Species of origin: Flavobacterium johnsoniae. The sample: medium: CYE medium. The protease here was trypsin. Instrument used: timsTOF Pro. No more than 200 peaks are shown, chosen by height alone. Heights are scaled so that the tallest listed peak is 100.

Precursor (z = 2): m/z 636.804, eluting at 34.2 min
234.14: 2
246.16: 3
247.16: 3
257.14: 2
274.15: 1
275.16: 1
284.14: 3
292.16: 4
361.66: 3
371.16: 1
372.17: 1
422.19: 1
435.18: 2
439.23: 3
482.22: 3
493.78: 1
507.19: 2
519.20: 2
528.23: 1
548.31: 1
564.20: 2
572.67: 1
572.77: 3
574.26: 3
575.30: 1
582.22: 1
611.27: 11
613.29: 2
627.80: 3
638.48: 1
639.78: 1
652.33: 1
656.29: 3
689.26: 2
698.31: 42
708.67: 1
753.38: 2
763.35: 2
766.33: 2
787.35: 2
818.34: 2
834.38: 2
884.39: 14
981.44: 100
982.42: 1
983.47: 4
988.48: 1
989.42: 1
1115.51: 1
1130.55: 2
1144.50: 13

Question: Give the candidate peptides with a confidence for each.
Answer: KYPWSGDYTR
How sure: almost certain, 99%
Not ruled out: nothing close

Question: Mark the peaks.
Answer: y3 +YTR 439.23, y5 +GD 611.27, y6 +S 698.31, y7 +W 884.39, y8 +P 981.44, y9 +Y 1144.50, b2 +KY 292.16, b4 +PW 575.30, b7 +SGD 834.38, y8-H2O^2 482.22, parent-H2O^2 627.80, int PW 284.14

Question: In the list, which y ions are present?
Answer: y3, y5, y6, y7, y8 and y9.

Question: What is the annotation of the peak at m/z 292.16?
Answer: That's b2 at m/z 292.16, in other words the first 2 residues (KY), charge 1+.